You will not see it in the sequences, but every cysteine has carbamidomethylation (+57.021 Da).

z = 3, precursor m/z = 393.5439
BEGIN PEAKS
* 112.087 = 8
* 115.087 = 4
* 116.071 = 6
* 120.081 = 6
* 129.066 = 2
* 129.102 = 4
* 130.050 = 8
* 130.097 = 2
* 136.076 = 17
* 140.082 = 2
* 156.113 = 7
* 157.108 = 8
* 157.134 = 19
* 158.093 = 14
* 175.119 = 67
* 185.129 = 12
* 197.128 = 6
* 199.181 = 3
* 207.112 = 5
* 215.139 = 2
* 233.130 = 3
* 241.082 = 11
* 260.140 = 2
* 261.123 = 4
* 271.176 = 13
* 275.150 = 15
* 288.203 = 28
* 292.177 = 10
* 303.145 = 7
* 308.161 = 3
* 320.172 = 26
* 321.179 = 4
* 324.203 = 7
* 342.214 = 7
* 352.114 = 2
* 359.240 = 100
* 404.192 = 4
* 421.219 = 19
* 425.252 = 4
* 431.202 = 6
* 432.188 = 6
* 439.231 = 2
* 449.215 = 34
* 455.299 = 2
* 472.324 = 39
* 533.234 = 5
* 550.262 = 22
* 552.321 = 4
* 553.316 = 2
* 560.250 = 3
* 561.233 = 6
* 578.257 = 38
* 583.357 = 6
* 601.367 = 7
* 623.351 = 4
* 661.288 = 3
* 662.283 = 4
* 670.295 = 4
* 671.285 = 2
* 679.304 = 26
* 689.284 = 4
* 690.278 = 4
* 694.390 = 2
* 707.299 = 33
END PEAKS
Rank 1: no peptide assigned

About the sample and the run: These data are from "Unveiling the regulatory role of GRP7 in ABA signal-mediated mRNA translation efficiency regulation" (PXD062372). This sample is of Arabidopsis thaliana origin. The sample: material: seedlings, 3 days old; strain: Col-0; genotype: pACTIN2::FLAG-eL18y transgenic; extract: anti-FLAG immunoprecipitate; method: in-gel digest, nanoLC-MS/MS Q Exactive. Enzyme: trypsin. The fragmentation method was HCD.